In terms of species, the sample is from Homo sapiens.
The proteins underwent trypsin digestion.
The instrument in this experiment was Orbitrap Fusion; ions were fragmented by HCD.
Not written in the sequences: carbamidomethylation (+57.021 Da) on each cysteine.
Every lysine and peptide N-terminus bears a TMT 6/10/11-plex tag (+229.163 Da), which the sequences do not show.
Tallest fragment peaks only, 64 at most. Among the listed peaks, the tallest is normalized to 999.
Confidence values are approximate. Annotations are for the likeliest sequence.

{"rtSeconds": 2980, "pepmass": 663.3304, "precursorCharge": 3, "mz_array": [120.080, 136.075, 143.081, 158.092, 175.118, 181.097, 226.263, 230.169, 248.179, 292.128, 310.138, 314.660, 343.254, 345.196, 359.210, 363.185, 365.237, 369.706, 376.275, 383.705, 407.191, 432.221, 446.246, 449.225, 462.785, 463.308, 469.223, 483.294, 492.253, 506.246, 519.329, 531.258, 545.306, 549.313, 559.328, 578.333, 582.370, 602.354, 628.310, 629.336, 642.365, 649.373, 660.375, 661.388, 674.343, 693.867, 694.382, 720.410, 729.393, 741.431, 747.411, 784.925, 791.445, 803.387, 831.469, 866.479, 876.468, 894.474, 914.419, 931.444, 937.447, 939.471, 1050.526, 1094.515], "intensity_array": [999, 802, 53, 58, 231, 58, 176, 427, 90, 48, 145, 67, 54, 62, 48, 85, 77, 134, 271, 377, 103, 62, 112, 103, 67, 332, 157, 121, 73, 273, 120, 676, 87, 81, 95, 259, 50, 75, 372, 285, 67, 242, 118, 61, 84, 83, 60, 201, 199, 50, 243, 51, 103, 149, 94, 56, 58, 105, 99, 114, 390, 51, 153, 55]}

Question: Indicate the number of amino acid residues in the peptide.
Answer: Its length is 14 residues.

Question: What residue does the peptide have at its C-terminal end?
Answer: That is arginine (R).

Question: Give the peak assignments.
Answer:
175.118 → y1
432.221 → y3
545.306 → y4
674.343 → y5
803.387 → y6
931.444 → y7
1094.515 → y8
359.210 → b1
446.246 → b2
559.328 → b3
660.375 → b4
747.411 → b5
894.474 → b6
158.092 → y1-NH3
914.419 → y7-NH3
642.365 → b4-H2O
729.393 → b5-H2O
876.468 → b6-H2O
866.479 → a6
120.080 → immonium F
136.075 → immonium Y
230.169 → whole tag

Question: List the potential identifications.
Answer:
1. ESLTSFYQEEIQER (high)

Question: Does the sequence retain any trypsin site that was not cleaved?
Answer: The peptide contains none.

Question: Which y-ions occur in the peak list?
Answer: y1, y3, y4, y5, y6, y7 and y8.

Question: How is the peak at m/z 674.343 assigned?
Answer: What appears at m/z 674.343 is y5, namely the last 5 residues (EIQER), charge 1+.